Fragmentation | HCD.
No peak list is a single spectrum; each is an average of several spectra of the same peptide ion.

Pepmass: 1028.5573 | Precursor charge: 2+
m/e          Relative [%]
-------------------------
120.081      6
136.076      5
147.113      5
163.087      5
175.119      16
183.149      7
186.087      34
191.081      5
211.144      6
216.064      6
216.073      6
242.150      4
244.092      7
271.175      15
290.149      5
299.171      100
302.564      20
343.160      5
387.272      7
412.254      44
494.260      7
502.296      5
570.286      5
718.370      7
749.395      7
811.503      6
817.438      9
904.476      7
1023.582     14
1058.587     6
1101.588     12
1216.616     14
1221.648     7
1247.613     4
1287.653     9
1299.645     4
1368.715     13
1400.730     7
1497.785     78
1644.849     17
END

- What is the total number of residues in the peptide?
  19 amino acid residues.

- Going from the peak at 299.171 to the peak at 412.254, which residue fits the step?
  The gap amounts to 113.083; the matching residue is leucine or isoleucine (L/I) at residue mass 113.084.

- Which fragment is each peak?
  {"y1": 175.119, "y3": 387.272, "y4": 502.296, "y6": 718.370, "y7": 817.438, "y10": 1101.588, "y11": 1216.616, "y12": 1287.653, "y13": 1400.730, "y14": 1497.785, "y14 2+": 749.395, "y15": 1644.849, "b2": 186.087, "b3": 299.171, "b4": 412.254, "b12-H2O": 1221.648, "a3": 271.175, "int PL-CO": 183.149, "int PL": 211.144, "immonium F": 120.081}

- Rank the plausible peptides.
  (carb)-AALLFPLADANVVSEDVLR
How sure: confident
Next best: nothing close